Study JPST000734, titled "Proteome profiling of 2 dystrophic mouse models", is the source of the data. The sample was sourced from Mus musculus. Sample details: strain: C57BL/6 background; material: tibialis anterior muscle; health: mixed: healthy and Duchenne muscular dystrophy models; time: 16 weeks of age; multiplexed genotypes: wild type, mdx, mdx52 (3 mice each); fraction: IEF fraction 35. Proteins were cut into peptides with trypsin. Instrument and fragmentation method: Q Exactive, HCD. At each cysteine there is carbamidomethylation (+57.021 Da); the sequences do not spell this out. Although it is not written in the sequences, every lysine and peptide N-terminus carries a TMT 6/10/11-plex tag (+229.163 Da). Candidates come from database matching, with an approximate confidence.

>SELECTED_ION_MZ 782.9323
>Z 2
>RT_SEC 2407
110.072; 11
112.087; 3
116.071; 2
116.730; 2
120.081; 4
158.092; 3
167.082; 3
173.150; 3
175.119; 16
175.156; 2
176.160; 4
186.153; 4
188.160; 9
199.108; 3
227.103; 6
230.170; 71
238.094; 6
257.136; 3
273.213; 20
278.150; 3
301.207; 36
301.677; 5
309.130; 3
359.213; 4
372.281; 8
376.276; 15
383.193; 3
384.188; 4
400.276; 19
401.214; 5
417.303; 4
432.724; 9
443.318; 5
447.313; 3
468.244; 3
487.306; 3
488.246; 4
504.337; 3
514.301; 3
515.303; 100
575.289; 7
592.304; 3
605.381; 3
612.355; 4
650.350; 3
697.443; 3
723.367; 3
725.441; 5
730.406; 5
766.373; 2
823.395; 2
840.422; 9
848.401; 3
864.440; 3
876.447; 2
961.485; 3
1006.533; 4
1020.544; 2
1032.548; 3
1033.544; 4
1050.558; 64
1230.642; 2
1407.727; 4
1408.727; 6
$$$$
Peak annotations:
| m/z | ion |
|---|---|
| 112.087 | immonium R-NH3 |
| 158.092 | y1-NH3 |
| 175.119 | y1 |
| 199.108 | internal PT |
| 227.103 | internal PE |
| 230.170 | tag ion |
| 273.213 | a1 |
| 301.207 | b1 |
| 372.281 | a2 |
| 383.193 | internal DPLG |
| 384.188 | y3-NH3 |
| 400.276 | b2 |
| 401.214 | y3 |
| 487.306 | a3 |
| 488.246 | y4 |
| 515.303 | b3 |
| 612.355 | b4 |
| 697.443 | a5 |
| 725.441 | b5 |
| 766.373 | y7-NH3 |
| 823.395 | y8-NH3 |
| 840.422 | y8 |
| 1032.548 | y10-H2O |
| 1033.544 | y10-H2O iso1 |
| 1050.558 | y10 |
Putative peptide: AVDPLGPPTSPER
Estimated confidence: secure, 99%
Close rivals: nothing close
Mods: only the fixed ones
Elemental formula: C66[13C]4H114N17[15N]O22
Intensity explained: 71%
Bonds covered: 8 of 12
Measured neutral mass: 1563.850 Da